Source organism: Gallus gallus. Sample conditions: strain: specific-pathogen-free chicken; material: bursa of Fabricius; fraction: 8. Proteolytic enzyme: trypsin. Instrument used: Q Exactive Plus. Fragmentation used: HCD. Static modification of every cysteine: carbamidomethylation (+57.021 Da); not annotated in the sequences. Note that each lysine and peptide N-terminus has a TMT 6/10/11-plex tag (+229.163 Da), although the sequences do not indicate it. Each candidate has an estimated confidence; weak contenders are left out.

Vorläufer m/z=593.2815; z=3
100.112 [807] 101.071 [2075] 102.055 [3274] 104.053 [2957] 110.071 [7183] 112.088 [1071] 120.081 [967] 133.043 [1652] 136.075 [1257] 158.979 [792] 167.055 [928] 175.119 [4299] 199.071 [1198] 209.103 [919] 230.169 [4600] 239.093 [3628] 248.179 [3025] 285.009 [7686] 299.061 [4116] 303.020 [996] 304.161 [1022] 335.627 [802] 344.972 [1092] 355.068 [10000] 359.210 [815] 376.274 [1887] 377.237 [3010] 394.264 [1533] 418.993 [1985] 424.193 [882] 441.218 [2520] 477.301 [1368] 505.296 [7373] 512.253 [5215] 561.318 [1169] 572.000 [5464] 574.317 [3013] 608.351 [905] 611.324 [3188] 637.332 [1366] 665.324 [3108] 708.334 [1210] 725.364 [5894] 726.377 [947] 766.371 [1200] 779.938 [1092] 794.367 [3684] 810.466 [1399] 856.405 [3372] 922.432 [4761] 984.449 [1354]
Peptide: FQCEQMNVAHER [99%]
Mods: only the fixed ones
Chemical formula: C71[13C]4H117N22[15N]O23S2
Calculated mass: 1776.8239 Da
Precursor mass error: -0.7 ppm
Cleavages seen: 11 of 11
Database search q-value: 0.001
Organism: Gallus gallus
Residues whose order the peaks leave open: none
Annotated peaks:
ion	m/z
imm. Q	101.071
imm. E	102.055
imm. M	104.053
imm. H	110.071
imm. R-NH3	112.088
imm. F	120.081
imm. C(cam)	133.043
y1	175.119
internal AH	209.103
tag ion	230.169
y2	304.161
b1	377.237
y3-NH3	424.193
y3	441.218
a2	477.301
b2	505.296
y4	512.253
y5	611.324
a3	637.332
b3	665.324
y6-NH3	708.334
y6	725.364
a4	766.371
b4	794.367
y7	856.405
b5	922.432